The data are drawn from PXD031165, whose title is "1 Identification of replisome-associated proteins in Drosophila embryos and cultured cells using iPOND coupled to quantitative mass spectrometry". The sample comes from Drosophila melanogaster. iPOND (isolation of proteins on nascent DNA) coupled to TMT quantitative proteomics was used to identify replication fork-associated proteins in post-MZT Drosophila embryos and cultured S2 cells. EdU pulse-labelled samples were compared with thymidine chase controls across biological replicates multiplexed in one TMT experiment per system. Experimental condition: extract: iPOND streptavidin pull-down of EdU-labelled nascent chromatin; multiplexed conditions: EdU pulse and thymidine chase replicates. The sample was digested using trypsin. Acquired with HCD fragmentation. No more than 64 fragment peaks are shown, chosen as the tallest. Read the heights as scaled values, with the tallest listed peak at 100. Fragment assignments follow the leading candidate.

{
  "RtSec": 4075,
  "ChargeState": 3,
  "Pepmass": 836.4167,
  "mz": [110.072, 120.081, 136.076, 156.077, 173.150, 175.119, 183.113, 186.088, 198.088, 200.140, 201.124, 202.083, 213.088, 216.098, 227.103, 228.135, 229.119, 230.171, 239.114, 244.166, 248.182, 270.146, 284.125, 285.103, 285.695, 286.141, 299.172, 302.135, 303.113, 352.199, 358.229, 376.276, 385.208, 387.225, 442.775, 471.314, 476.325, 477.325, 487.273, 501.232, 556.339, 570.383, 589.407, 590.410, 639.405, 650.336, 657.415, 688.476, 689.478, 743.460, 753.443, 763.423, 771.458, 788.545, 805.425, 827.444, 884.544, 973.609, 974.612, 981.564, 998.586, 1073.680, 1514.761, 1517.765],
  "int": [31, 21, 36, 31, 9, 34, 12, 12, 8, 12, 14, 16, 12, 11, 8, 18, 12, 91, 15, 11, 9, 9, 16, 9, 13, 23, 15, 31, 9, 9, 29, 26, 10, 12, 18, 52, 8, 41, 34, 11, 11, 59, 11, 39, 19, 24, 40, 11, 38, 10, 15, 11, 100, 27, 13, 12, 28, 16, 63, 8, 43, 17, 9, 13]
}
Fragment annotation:
- y1, 156.08
- y2, 303.11
- b1, 358.23
- b2, 471.31
- b3, 570.38
- b4, 657.42
- b5, 771.46
- b6, 884.54
- b7, 998.59
- y2-CH4SO, 239.11
- y2-H2O, 285.10
- y3-CH4SO, 352.20
- b4-H2O, 639.41
- b5-H2O, 753.44
- b7-NH3, 981.56
- a5, 743.46
- imm. H, 110.07
- imm. Y, 136.08
- cleaved tag, 230.17
Best hit: [+229.1629]-QIVSNLNLSATNSYNDQLM[+15.9949]H
Probability: 90%
Modified residues: a TMT 6/10/11-plex tag on the N-terminus and oxidation on M19 | Calculated monoisotopic mass: 2506.2325 Da | Share of listed intensity explained: 44% | Bond coverage: 9 of 19 | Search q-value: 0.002 | Protein match: Probable methylcrotonoyl-CoA carboxylase beta chain, mitochondrial (Mccc2, Q9V9A7) | Peptide ends: one end was not made by the enzyme | Order not shown by the fragments: L8-L18